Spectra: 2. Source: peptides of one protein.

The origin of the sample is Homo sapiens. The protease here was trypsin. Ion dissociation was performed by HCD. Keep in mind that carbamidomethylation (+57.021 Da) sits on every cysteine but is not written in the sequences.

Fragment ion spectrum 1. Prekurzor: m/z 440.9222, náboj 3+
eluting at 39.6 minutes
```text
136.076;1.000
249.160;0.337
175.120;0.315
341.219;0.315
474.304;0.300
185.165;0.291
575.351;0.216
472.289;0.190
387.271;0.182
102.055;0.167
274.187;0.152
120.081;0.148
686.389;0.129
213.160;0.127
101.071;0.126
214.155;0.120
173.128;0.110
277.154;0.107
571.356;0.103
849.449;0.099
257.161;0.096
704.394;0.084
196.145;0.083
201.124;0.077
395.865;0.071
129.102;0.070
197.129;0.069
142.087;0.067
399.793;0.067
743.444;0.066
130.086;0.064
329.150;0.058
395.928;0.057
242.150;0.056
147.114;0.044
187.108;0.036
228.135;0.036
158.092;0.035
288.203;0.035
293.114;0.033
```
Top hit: LVQLYETSLVR
Confidence: 99%
Peaks accounted for: y1 at 175.12, y2 at 274.19, y3 at 387.27, y4 at 474.30, y5 at 575.35, y6 at 704.39, b2 at 213.16, b3 at 341.22, y1-17 at 158.09, y2-17 at 257.16, y6-18 at 686.39, y7-18 at 849.45, a2 at 185.17, internal SL-28 at 173.13, internal SL at 201.12, internal QL-28 at 214.16, internal VQ at 228.14, internal QL at 242.15, internal LY-28 at 249.16, internal LY at 277.15, internal YE at 293.11, imm Q at 101.07, imm E at 102.06, imm Y at 136.08

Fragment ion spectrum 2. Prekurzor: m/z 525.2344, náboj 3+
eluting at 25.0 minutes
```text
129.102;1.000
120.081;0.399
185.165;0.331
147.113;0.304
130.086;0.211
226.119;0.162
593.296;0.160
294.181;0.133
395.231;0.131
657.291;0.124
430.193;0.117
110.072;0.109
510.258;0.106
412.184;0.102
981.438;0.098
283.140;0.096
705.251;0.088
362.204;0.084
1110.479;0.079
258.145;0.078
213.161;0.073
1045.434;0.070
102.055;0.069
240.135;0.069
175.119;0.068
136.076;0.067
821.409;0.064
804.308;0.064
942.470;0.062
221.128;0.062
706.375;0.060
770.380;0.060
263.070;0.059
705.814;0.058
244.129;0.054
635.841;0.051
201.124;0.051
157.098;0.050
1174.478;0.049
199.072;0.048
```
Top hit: VGDKECDIM[Oxidation]DTFK
Confidence: 99%
Peaks accounted for: y1 at 147.11, y2 at 294.18, y3 at 395.23, y4 at 510.26, y5 at 657.29, y6 at 770.38, y8 at 1045.43, y9 at 1174.48, b2 at 157.10, b7 at 804.31, y1-17 at 130.09, y5-64 at 593.30, y6-64 at 706.38, y7-64 at 821.41, y8-64 at 981.44, y9-64 at 1110.48, a2 at 129.10, a3 at 244.13, internal KE-18 at 240.14, internal KE at 258.15, internal M[Oxidation]D at 263.07, internal GDKE at 430.19, imm E at 102.06, imm F at 120.08

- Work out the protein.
  Dynein axonemal heavy chain 8 (DNAH8, Q96JB1).